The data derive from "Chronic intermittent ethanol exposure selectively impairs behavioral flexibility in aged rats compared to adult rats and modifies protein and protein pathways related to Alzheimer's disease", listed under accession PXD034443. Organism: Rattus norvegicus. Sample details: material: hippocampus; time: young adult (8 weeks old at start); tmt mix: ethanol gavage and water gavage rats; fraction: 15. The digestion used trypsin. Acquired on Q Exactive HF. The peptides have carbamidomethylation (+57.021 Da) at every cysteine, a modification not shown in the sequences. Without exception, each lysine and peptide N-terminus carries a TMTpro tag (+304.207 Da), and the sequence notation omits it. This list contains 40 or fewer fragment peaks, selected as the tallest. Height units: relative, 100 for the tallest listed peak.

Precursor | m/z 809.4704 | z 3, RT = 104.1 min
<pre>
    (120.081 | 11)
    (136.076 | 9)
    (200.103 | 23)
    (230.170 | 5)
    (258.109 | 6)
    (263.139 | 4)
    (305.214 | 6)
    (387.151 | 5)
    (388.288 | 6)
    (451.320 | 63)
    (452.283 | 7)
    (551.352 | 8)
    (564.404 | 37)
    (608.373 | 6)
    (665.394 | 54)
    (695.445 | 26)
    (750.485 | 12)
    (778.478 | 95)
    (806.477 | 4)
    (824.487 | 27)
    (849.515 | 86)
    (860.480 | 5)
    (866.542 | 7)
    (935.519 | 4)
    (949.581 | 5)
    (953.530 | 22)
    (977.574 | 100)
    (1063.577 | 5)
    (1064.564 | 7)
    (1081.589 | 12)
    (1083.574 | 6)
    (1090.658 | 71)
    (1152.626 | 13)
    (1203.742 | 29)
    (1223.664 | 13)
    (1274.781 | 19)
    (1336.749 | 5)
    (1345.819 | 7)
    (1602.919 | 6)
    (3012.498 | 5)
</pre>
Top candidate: FVGGIAQIIAAQEEMLK, probability 99%
Modified residues: only the fixed ones | Calculated mass: 2425.3900 Da | Observed mass: 2425.389 Da | Order taken from the database: none
Peak assignments: 451.320 y1, 564.404 y2, 695.445 y3, 824.487 y4, 953.530 y5, 1081.589 y6, 1152.626 y7, 1223.664 y8, 1336.749 y9, 452.283 b1, 551.352 b2, 608.373 b3, 665.394 b4, 778.478 b5, 849.515 b6, 977.574 b7, 1090.658 b8, 1203.742 b9, 1274.781 b10, 1345.819 b11, 1602.919 b13, 806.477 y4-H2O, 935.519 y5-H2O, 1063.577 y6-H2O, 1064.564 y6-NH3, 750.485 a5, 949.581 a7, 200.103 internal AQ, 258.109 internal QE, 387.151 internal QEE, 120.081 Imm-F, 305.214 cleaved tag